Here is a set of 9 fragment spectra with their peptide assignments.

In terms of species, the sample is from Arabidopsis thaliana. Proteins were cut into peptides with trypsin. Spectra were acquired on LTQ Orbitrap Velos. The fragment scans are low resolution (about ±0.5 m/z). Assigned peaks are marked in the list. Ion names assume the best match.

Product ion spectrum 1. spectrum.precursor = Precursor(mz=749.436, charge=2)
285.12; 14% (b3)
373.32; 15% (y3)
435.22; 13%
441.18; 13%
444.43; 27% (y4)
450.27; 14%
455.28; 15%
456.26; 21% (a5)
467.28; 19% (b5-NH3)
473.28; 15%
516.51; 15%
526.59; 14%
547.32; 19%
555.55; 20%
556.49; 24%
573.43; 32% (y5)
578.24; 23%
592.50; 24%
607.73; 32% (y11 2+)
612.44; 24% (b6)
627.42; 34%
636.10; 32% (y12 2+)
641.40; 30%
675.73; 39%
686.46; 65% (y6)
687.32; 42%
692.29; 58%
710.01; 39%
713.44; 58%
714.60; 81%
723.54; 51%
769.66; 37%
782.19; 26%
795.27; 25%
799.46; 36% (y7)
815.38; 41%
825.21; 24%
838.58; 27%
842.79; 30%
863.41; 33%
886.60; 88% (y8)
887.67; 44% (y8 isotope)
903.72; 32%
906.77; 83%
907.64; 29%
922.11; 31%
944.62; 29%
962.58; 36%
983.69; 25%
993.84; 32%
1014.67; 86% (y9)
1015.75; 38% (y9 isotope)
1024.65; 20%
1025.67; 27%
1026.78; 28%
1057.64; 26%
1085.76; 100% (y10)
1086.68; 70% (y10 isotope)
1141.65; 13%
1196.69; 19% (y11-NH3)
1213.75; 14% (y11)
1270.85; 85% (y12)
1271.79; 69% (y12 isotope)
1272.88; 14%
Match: NLGQAQSILEALIK
Est. probability: 99%
Bonds covered: 10 of 13

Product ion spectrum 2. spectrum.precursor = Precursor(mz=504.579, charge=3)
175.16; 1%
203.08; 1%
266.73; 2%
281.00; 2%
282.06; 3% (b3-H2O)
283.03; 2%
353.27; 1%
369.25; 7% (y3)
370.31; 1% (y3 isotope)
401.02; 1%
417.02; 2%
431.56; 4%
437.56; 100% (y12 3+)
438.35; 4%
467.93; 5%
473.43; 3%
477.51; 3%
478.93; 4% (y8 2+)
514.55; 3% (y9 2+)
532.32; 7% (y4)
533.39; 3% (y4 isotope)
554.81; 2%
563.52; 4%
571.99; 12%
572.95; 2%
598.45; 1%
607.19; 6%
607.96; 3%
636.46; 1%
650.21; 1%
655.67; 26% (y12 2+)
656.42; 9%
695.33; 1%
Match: DSPANASHSLYPPR
Est. probability: 99%
Bonds covered: 5 of 13

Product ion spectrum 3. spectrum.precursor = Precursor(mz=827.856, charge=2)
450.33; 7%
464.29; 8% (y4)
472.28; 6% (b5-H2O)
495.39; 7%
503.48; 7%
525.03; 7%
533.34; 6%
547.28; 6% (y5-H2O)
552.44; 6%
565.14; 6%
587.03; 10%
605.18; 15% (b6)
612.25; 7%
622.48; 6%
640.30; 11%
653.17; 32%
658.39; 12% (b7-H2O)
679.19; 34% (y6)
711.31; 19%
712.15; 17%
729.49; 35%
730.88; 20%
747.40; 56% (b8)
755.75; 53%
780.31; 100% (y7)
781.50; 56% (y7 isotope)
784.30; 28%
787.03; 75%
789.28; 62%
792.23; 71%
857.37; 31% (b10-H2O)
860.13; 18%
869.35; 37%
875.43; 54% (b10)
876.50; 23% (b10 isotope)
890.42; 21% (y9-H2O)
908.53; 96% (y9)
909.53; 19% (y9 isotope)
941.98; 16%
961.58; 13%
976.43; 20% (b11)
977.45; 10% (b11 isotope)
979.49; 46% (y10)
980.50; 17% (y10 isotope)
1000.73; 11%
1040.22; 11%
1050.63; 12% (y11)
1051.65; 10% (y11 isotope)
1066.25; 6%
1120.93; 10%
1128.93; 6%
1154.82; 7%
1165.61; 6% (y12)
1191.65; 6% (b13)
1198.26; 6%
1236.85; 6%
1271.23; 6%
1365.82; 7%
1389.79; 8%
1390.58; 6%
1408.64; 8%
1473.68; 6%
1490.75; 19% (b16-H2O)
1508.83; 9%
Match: TTSEADAAGATNTDTTQ
Est. probability: 99%
Bonds covered: 7 of 16

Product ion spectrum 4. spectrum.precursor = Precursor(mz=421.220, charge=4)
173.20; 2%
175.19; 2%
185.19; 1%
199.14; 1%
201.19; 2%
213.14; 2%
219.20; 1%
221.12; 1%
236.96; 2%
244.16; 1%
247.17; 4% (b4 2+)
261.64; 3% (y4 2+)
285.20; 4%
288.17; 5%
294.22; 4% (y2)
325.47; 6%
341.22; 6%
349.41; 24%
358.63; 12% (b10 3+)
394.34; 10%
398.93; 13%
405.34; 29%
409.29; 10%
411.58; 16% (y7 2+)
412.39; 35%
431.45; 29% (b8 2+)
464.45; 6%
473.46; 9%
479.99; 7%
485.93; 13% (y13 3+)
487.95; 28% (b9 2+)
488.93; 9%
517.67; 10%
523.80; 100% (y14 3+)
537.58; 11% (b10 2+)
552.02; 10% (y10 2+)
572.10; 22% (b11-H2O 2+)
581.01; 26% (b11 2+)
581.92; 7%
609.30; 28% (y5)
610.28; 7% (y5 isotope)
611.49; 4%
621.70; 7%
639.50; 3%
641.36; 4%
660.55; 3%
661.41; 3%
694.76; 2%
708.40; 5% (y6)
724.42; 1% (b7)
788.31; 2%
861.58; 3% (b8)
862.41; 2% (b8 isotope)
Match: LLHESSGHIVSVEM[+15.9949]K
Est. probability: 99%
Bonds covered: 10 of 14

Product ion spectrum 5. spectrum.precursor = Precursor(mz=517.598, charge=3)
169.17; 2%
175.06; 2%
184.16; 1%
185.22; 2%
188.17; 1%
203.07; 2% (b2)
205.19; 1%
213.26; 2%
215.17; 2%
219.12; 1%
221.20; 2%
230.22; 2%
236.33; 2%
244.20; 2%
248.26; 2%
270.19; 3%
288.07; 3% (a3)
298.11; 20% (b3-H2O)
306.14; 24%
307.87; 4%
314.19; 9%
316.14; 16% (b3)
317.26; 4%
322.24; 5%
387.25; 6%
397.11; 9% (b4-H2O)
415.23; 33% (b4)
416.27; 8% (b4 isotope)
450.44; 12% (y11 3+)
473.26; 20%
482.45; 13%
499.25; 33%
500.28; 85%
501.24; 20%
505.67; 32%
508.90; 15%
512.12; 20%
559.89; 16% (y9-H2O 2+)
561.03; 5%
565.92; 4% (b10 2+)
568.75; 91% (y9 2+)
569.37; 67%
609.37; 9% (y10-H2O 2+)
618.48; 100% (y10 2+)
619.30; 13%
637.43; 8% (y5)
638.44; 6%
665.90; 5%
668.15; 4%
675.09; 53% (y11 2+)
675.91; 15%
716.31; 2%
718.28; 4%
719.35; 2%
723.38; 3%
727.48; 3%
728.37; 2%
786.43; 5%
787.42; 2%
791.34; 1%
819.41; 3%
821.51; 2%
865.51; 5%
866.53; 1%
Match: DSLVIDRDDTVFR
Est. probability: 99%
Bonds covered: 5 of 12

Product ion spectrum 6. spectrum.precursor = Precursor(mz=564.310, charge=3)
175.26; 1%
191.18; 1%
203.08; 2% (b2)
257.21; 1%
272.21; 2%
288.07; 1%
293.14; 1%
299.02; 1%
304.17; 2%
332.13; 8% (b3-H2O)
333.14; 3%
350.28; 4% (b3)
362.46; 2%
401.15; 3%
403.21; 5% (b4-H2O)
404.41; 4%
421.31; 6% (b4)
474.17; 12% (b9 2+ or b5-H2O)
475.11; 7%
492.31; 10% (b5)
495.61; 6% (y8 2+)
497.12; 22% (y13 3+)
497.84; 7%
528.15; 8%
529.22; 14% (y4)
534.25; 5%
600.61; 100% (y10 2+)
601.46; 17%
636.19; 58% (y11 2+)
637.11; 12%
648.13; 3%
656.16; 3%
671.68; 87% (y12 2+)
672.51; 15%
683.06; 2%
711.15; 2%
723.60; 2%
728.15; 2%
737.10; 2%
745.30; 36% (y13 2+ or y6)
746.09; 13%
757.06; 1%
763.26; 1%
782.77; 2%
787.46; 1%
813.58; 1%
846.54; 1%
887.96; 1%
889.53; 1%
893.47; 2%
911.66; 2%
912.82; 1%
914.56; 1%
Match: DSFAAPLPFSEILKR
Est. probability: 99%
Bonds covered: 6 of 14

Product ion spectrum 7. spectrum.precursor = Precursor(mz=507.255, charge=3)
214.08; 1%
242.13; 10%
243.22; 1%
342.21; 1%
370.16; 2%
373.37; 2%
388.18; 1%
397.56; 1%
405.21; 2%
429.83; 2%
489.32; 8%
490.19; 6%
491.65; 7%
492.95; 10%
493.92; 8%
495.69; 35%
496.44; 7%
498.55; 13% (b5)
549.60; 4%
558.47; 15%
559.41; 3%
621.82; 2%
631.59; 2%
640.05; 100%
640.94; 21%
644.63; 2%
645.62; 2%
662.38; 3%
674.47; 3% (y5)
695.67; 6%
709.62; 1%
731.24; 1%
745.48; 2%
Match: ELPGTYNADRIDR
Est. probability: 90%
Bonds covered: 2 of 12

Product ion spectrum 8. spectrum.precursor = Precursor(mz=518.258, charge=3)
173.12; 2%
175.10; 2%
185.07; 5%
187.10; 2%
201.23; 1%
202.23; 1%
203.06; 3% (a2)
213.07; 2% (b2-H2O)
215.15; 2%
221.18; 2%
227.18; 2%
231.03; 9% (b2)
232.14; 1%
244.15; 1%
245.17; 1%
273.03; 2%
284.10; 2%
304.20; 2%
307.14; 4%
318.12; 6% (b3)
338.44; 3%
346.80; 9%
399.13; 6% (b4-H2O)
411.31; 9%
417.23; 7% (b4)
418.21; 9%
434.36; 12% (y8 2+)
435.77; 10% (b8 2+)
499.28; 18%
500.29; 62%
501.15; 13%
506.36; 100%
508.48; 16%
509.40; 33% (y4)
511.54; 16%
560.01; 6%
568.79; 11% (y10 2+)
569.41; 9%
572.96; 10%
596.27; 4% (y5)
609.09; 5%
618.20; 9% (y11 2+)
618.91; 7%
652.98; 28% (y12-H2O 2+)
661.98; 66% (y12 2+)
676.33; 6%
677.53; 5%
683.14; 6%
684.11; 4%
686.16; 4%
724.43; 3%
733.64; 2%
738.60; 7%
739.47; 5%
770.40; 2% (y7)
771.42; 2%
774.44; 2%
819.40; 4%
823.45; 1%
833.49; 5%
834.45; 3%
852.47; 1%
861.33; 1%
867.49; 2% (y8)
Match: DDSVRLPSSSSQFK
Est. probability: 99%
Bonds covered: 8 of 13

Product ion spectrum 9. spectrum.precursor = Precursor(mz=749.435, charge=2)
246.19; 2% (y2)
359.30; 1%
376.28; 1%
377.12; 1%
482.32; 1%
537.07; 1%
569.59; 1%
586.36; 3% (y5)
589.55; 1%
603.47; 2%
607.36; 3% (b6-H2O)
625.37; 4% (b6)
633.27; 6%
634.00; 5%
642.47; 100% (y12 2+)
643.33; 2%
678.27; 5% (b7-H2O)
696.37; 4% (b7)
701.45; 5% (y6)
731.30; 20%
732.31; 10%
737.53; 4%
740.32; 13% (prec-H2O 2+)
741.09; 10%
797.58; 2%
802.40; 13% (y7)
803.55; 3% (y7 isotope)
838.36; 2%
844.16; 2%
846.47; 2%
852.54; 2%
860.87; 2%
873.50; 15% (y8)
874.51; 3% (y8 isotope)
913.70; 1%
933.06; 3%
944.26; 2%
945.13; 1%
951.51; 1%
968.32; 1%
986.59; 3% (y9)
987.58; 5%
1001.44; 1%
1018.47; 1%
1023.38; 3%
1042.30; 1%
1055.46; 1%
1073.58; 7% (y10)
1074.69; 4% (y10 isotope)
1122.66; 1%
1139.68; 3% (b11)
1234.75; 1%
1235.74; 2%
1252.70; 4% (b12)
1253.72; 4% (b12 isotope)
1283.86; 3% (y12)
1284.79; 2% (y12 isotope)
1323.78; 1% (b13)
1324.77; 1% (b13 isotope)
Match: TLPISLATDNLLAR
Est. probability: 99%
Bonds covered: 10 of 13